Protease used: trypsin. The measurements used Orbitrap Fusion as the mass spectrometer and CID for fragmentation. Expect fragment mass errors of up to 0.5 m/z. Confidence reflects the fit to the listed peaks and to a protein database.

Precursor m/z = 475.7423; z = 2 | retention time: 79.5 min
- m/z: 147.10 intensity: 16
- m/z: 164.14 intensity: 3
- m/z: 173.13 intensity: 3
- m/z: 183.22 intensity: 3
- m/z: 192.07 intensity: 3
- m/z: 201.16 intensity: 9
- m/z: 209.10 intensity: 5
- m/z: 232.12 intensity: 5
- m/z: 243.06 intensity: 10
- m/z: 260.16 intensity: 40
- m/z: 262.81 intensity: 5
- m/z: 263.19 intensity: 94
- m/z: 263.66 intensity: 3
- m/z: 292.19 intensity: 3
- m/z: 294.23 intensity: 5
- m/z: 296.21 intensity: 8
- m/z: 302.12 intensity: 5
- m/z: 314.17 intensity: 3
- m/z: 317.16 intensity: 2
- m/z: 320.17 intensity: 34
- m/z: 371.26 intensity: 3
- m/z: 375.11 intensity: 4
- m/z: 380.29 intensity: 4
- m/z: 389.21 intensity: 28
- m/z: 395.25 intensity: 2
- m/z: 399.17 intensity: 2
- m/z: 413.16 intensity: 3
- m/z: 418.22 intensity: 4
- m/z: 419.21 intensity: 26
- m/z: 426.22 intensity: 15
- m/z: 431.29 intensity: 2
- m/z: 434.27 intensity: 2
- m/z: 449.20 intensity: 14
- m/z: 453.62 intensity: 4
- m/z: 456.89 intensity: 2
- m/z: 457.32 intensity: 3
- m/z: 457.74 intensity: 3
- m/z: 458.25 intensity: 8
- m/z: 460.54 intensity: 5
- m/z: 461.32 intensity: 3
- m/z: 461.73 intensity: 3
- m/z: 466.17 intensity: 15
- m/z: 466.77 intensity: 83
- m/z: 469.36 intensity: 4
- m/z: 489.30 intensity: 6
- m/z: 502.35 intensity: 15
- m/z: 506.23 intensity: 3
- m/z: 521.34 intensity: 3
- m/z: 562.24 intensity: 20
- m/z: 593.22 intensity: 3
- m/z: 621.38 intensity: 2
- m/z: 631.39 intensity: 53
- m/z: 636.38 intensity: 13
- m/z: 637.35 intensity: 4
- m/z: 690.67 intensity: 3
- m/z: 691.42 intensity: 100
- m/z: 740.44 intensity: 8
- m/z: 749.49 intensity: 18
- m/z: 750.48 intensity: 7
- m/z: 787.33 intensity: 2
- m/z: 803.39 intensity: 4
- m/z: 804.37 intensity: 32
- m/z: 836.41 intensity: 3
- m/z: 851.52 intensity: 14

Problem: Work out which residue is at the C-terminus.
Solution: That is lysine (K).

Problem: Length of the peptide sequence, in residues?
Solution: 7 residues long.

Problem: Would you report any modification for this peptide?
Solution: Yes. Modification list: formylation on the N-terminus.

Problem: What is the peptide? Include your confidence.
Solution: [+27.9949]-YQEIEIK, probability 90%

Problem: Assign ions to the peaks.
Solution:
- y1, 147.10
- y2, 260.16
- y3, 389.21
- y4, 502.35
- y5, 631.39
- b1, 192.07
- b2, 320.17
- b3, 449.20
- b4, 562.24
- b5, 691.42
- b6, 804.37
- b2-H2O, 302.12
- b6-NH3, 787.33
- a1, 164.14
- a2, 292.19
- parent-H2O++, 466.77

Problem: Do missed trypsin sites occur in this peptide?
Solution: Count: 0.

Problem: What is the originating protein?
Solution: Uncharacterized protein (AB1Y20_011271, A0AB34IPY8), residues 133 to 139.